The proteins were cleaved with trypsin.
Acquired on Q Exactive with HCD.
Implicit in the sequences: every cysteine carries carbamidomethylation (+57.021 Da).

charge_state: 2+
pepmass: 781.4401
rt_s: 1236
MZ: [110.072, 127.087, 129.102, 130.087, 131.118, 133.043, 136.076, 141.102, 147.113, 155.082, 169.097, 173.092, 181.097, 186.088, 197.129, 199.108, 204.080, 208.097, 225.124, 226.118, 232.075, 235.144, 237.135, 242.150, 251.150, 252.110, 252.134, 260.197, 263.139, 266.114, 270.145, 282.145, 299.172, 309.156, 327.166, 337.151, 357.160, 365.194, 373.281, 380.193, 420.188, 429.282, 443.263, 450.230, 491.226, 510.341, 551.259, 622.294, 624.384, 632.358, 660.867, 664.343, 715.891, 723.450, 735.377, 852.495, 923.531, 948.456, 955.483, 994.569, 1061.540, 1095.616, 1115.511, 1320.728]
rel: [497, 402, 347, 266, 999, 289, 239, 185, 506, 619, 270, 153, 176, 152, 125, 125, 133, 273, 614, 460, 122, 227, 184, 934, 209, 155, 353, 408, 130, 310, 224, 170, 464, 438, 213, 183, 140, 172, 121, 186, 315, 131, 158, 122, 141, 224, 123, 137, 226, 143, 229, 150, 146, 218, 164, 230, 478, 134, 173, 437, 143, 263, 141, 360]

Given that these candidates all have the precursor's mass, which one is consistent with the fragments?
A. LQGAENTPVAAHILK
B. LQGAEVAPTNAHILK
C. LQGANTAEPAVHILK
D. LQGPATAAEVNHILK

D: LQGPATAAEVNHILK. The counts of b and y ions that match are 9 for A, 9 for B, 9 for C and 15 for D.

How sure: 99%
Peak assignments: H immonium at 110.072; internal GP-CO at 127.087; y1-H2O at 129.102; y1-NH3 at 130.087; internal PA-CO at 141.102; y1 at 147.113; internal GP at 155.082; internal PA at 169.097; internal AT at 173.092; internal QG at 186.088; b2-NH3 at 225.124; internal GPA at 226.118; b2 at 242.150; internal HI at 251.150; internal NH at 252.110; internal PAT-H2O at 252.134; y2 at 260.197; internal PAT at 270.145; b3-NH3 at 282.145; b3 at 299.172; internal GPAT at 327.166; internal NHI at 365.194; y3 at 373.281; y4 at 510.341; y5 at 624.384; y12^2 at 632.358; y13^2 at 660.867; y14-H2O^2 at 715.891; y6 at 723.450; y7 at 852.495; y8 at 923.531; y9 at 994.569; y10 at 1095.616; y13 at 1320.728